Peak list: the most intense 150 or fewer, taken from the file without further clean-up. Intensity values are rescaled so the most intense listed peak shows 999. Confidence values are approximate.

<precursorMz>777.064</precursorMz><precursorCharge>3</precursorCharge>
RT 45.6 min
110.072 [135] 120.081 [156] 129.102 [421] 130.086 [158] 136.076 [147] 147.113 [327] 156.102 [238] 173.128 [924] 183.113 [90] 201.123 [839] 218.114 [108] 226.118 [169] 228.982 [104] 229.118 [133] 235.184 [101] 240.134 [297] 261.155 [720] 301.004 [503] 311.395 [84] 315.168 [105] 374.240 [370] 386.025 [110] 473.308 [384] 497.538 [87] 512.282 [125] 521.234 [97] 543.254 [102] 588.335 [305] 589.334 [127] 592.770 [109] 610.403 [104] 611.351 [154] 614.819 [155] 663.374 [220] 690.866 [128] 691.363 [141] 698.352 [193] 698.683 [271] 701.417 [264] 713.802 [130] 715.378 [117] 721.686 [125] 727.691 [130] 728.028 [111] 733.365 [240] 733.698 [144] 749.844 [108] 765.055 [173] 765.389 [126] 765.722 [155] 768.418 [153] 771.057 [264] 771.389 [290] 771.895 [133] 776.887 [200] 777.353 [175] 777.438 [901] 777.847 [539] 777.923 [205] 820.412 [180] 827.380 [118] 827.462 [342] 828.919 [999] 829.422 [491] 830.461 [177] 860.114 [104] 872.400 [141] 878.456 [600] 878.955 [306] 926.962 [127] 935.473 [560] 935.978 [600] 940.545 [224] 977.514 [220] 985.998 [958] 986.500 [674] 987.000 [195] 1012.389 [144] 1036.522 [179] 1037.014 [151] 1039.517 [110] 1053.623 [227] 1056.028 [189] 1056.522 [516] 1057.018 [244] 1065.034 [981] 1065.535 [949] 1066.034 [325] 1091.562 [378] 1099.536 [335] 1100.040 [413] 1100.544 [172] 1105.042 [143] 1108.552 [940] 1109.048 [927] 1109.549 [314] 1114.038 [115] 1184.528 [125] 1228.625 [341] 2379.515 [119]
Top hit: LSGTTNVNNK(+72.02)HNFEIDVLNK - 0.85
Mods: lactylation on K10; Molecular formula: C100H161N29O35; Calculated monoisotopic mass: 2328.1710 Da; Share of listed intensity explained: 68%; From protein: Apolipophorins (LOC113210405, A0A9C6UD72); Position in protein: 1861-1880; Observed mass: 2328.170 Da
Ions assigned:
  110.072 imm(H)
  120.081 imm(F)
  129.102 y1-H2O
  130.086 y1-NH3
  147.113 y1
  173.128 a2
  183.113 b2-H2O
  201.123 b2
  229.118 internal ID
  240.134 b3-H2O
  261.155 y2
  315.168 internal NK(+72.02)
  374.240 y3
  473.308 y4
  588.335 y5
  589.334 y5 iso1
  614.819 y10²⁺
  701.417 y6
  771.057 parent-H2O³⁺
  771.389 parent-H2O³⁺ iso1
  820.412 y13-NH3²⁺
  828.919 y13²⁺
  829.422 y13²⁺ iso1
  830.461 y7
  878.456 y14²⁺
  878.955 y14²⁺ iso1
  926.962 y15-NH3²⁺
  935.473 y15²⁺
  935.978 y15²⁺ iso1
  985.998 y16²⁺
  986.500 y16²⁺ iso1
  987.000 y16²⁺ iso2
  1036.522 y17²⁺
  1037.014 y17²⁺ iso1
  1056.028 y18-H2O²⁺
  1056.522 y18-NH3²⁺
  1057.018 y18-NH3²⁺ iso1
  1065.034 y18²⁺
  1065.535 y18²⁺ iso1
  1066.034 y18²⁺ iso2
  1091.562 y9
  1099.536 y19-H2O²⁺
  1100.040 y19-H2O²⁺ iso1
  1100.544 y19-H2O²⁺ iso2
  1108.552 y19²⁺
  1109.048 y19²⁺ iso1
  1109.549 y19²⁺ iso2
  1228.625 y10

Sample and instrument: Organism of origin: Frankliniella sp. BIOUG14947-G11. Sample details: material: whole insect; extract: anti-lactyllysine immunoaffinity enrichment. The digestion used trypsin. For these measurements the instrument was Q Exactive HF and fragmentation was done by HCD.